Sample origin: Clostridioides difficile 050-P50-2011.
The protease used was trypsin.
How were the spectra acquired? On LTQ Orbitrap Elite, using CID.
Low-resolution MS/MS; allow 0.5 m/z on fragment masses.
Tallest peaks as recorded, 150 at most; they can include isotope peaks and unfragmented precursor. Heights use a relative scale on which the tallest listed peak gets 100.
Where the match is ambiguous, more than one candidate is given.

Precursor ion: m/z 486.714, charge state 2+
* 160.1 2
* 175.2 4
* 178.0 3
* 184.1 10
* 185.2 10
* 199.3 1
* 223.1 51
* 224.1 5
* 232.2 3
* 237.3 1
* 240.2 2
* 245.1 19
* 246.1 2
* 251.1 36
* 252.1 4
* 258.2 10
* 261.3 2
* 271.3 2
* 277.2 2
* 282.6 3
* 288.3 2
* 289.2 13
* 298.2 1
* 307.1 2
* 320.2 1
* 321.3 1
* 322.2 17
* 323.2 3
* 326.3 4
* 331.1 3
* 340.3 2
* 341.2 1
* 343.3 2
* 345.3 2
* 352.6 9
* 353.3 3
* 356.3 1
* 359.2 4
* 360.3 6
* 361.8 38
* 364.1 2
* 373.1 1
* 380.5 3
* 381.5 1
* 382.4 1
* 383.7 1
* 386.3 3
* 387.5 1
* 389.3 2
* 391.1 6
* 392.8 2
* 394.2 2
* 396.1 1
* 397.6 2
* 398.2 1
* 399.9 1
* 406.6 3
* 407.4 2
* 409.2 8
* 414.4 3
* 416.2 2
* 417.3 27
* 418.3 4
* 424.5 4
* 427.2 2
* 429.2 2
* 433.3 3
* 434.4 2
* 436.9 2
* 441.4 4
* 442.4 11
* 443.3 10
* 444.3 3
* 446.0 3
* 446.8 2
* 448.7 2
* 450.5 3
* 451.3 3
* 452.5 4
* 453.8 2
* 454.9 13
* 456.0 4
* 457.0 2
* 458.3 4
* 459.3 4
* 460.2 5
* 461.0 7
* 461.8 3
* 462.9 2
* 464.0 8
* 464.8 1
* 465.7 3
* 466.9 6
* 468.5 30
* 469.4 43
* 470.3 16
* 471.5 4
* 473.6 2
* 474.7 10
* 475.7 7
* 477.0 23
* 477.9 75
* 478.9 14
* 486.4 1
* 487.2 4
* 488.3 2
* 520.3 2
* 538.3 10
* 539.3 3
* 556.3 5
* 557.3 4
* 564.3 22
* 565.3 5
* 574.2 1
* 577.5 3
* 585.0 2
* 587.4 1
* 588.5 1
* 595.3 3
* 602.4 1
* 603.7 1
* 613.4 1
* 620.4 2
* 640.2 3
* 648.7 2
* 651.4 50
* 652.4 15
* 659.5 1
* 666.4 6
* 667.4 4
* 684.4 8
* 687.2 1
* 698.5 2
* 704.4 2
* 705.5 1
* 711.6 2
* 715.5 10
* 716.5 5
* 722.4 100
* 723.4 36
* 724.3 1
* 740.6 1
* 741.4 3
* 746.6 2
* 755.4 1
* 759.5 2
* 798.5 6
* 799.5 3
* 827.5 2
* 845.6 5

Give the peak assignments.
175.2 y1, 232.2 y2, 289.2 y3, 360.3 y4, 417.3 y5, 564.3 y6, 651.4 y7, 722.4 y8, 361.8 y8(2+), 251.1 b2, 322.2 b3, 409.2 b4, 556.3 b5, 684.4 b7, 741.4 b8, 538.3 b5-H2O, 595.3 b6-H2O, 666.4 b7-H2O, 223.1 a2, 477.9 precursor-H2O(2+), 418.3 y5 iso1, 539.3 b5-H2O iso1, 565.3 y6 iso1, 652.4 y7 iso1, 723.4 y8 iso1

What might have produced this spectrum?
SYASM[Oxidation]GAGGR
Estimated probability: 99%
Also possible: none close

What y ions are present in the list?
y1, y2, y3, y4, y5, y6, y7 and y8.

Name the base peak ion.
The m/z 722.4 peak is y8, meaning the last 8 residues (ASMGAGGR), charge 1+.

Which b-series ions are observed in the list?
b2, b3, b4, b5, b7 and b8.